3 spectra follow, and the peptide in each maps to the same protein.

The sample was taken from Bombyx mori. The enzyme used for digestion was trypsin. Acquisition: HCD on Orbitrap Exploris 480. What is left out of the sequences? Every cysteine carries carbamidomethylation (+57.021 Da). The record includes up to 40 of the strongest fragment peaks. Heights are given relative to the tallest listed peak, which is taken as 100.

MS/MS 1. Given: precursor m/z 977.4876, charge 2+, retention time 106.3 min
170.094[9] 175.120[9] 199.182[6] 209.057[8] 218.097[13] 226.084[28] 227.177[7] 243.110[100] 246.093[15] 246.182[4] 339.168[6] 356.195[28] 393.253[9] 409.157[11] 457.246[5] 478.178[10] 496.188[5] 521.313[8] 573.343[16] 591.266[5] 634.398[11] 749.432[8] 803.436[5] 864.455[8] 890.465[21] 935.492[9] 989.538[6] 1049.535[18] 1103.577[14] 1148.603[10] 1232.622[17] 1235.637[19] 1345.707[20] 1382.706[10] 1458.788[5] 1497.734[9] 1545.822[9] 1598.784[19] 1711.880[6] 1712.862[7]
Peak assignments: 226.084 -> b2-NH3, 243.110 -> b2, 246.182 -> y2, 339.168 -> b3-NH3, 356.195 -> b3, 393.253 -> y3, 457.246 -> b4, 521.313 -> y4, 634.398 -> y5, 749.432 -> y6, 864.455 -> y7, 935.492 -> y8, 1049.535 -> y9, 1148.603 -> y10, 1235.637 -> y11, 1382.706 -> y12, 1497.734 -> y13, 1598.784 -> y14, 1711.880 -> y15
Possible peptides:
* NQITDFSVNADDLQFVK, probability 99%

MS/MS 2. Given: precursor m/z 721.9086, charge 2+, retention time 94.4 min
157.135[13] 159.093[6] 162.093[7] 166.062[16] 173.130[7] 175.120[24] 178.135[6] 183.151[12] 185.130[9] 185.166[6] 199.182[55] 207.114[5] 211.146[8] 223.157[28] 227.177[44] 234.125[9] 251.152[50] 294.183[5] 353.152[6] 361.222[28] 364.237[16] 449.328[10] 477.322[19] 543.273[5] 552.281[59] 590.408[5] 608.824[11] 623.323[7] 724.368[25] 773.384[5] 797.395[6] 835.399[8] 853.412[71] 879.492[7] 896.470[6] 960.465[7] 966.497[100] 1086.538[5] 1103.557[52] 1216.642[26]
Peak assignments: 175.120 -> y1, 199.182 -> a2, 223.157 -> internal IH-CO, 227.177 -> b2, 251.152 -> internal IH, 361.222 -> y3, 364.237 -> internal IIH, 449.328 -> a4, 477.322 -> b4, 543.273 -> y9-H2O²⁺, 552.281 -> y9²⁺, 590.408 -> b5, 608.824 -> y10²⁺, 623.323 -> y5, 724.368 -> y6, 835.399 -> y7-H2O, 853.412 -> y7, 966.497 -> y8, 1086.538 -> y9-NH3, 1103.557 -> y9, 1216.642 -> y10
Possible peptides:
* IIIHLETFDVSR, probability 99%

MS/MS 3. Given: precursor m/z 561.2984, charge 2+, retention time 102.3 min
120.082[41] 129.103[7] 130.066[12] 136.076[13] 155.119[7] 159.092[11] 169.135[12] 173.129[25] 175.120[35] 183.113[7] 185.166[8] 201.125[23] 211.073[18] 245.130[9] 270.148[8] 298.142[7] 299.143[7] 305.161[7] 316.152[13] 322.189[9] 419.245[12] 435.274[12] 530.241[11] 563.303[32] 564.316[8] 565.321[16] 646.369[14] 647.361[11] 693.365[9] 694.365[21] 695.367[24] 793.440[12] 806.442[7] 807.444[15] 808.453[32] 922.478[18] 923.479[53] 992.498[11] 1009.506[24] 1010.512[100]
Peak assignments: 120.082 -> imm F, 173.129 -> a2, 175.120 -> y1, 183.113 -> b2-H2O, 201.125 -> b2, 298.142 -> b3-H2O, 305.161 -> y2-NH3, 316.152 -> b3, 322.189 -> y2, 435.274 -> y3, 564.316 -> y4, 693.365 -> y5, 806.442 -> y6
Possible peptides:
* ISDLEELFR, probability 99%

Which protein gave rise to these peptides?
Uncharacterized protein (A0A8R1WG48).

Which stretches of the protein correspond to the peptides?
ISDLEELFR (158-166), IIIHLETFDVSR (265-276), NQITDFSVNADDLQFVK (367-383).

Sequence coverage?
5% of the protein: 38 of 726 residues.